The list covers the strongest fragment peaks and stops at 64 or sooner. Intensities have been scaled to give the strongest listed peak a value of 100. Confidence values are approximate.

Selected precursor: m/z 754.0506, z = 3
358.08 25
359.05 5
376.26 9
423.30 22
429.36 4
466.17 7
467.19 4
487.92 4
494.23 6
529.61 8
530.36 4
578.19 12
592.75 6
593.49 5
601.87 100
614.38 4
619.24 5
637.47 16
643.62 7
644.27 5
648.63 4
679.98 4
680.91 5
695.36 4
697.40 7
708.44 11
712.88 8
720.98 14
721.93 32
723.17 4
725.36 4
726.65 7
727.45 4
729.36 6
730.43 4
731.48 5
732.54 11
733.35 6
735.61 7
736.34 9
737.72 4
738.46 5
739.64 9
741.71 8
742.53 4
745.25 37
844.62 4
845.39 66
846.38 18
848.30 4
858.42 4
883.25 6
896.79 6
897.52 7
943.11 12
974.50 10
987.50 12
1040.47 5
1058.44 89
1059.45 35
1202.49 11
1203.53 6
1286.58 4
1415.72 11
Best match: [+229.1629]-VTLADEEAPMEPENEK[+229.1629] (very high)
Modified residues: a TMT 6/10/11-plex tag on the N-terminus and a TMT 6/10/11-plex tag on K16
Molecular formula: C91[13C]8H160N20[15N]2O35S
Precursor error: -2.1 ppm
Bond coverage: 10 of 15
Precursor neutral mass: 2259.130 Da
Order not fixed by the main ion series: V1-A4, P12-E13, N14-E15
Annotation: y8^2+ = 601.87, b8 = 1058.44, y5 = 845.39, b8 iso1 = 1059.45, y5^2+ = 423.30, y5 iso1 = 846.38, y9^2+ = 637.47, b7 = 987.50, b9^2+ = 578.19, b15^2+ = 943.11, b11 = 1415.72, y8 = 1202.49, b11^2+ = 708.44, y6 = 974.50, y1 = 376.26, b8^2+ = 529.61, b5 = 729.36, y8 iso1 = 1203.53, y3 = 619.24, y6^2+ = 487.92, b4 = 614.38, b6 = 858.42, b10 = 1286.58

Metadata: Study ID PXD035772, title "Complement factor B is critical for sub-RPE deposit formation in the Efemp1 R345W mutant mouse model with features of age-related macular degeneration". This sample is of Mus musculus origin. The enzyme used for digestion was trypsin. Acquired on Orbitrap Fusion Lumos with CID. Fragment m/z values are accurate only to about 0.5.